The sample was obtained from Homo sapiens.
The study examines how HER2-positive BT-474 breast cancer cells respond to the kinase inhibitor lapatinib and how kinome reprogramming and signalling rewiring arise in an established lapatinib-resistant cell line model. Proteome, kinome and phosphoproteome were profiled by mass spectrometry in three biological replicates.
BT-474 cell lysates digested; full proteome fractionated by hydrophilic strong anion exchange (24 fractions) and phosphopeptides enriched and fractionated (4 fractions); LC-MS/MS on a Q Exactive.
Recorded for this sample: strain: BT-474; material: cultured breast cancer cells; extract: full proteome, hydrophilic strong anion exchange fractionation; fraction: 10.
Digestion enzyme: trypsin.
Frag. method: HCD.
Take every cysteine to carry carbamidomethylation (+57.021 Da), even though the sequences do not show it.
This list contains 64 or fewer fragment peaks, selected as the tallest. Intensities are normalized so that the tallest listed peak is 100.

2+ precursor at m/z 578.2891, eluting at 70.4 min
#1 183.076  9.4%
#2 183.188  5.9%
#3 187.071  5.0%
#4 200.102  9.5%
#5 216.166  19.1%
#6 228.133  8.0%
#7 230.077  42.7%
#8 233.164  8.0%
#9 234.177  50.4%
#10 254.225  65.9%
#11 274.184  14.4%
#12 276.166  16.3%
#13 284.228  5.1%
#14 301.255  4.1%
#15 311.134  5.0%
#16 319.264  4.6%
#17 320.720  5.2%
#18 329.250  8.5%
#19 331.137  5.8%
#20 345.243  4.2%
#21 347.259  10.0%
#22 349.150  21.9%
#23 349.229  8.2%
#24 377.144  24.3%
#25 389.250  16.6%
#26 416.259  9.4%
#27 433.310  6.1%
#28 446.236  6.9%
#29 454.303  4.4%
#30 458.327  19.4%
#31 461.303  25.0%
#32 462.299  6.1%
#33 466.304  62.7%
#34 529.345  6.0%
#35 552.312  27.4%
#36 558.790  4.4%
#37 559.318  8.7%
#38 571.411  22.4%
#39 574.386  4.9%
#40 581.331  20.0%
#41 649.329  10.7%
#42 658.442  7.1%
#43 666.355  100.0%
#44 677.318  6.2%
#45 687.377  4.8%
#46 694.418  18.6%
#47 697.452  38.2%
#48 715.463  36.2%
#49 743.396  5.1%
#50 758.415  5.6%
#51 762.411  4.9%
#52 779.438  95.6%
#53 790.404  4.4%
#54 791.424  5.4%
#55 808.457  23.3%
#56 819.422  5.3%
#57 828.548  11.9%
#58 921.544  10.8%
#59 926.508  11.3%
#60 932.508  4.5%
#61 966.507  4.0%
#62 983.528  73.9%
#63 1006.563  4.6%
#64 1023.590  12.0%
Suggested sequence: [Carbamyl]-EGFINYLTR (very high, 99%)
Modified residues: carbamylation on the N-terminus | Calculated mass: 1154.5720 Da | Precursor mass error: -7.2 ppm | Share of listed intensity explained: 41% | Bonds covered: 7 of 8 | Protein's organism: Homo sapiens | Observed mass: 1154.564 Da
Interpreted peaks: 228.133 = int IN, 230.077 = b2, 276.166 = y2, 349.150 = a3, 377.144 = b3, 389.250 = y3, 552.312 = y4, 649.329 = y5-NH3, 666.355 = y5, 762.411 = y6-NH3, 779.438 = y6, 926.508 = y7, 966.507 = y8-NH3, 983.528 = y8